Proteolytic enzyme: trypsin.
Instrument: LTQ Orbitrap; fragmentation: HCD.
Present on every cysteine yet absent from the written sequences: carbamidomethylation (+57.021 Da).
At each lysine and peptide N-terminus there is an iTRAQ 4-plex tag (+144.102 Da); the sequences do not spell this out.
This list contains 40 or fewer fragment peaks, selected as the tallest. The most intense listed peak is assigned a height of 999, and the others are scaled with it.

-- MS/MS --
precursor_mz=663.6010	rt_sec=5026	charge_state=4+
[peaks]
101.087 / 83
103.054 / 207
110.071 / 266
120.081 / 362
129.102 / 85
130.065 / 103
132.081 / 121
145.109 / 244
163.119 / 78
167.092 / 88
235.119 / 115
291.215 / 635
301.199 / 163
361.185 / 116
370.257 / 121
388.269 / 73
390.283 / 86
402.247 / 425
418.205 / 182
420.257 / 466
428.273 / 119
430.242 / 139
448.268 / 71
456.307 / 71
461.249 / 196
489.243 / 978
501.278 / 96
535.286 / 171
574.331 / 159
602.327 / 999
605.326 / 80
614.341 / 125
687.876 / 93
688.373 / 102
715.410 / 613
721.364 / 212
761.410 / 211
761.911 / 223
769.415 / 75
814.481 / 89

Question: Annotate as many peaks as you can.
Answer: 602.327 is b5, 489.243 is b4, 291.215 is y1, 715.410 is b6, 420.257 is y2, 402.247 is y2-H2O, 120.081 is imm. F, 110.071 is imm. H, 145.109 is whole tag, 761.911 is y9^2+ isotope, 721.364 is y4, 761.410 is y9^2+, 461.249 is a4, 418.205 is b3, 535.286 is y3, 574.331 is a5, 614.341 is y7^2+, 370.257 is int. KP, 361.185 is b2, 235.119 is int. PH, 688.373 is y8^2+ isotope, 687.876 is y8^2+, 814.481 is b7

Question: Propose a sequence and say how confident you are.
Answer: TDGALLVNAMFFKPHWDEK
Confidence: 99%

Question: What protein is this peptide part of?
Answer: Serpin H1 (SERPINH1, P50454), residues 195 to 213.

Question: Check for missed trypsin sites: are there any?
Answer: The peptide contains none.

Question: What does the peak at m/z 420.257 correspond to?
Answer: The peak at m/z 420.257 belongs to y2, i.e. the last 2 residues (EK), charge 1+.

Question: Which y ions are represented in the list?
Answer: y1, y2, y3, y4, y7, y8 and y9.